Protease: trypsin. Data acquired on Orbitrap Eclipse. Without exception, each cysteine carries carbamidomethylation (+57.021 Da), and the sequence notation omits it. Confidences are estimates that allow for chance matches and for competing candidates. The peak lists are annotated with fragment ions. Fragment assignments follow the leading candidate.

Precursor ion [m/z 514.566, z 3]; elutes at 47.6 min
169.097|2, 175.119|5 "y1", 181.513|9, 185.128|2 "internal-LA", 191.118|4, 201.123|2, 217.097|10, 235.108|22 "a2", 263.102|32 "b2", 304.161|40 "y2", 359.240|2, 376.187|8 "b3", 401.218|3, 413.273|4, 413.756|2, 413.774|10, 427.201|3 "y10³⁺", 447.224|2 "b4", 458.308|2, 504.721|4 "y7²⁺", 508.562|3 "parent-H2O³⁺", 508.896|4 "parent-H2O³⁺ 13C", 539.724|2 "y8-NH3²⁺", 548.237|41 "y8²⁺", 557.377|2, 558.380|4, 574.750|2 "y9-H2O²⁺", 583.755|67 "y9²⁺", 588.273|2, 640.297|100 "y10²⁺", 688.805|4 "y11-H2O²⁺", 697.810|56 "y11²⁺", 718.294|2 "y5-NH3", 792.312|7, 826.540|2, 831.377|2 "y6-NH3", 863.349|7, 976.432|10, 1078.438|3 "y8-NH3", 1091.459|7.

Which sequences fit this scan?
FDLASCLCRDER
ID confidence: 99%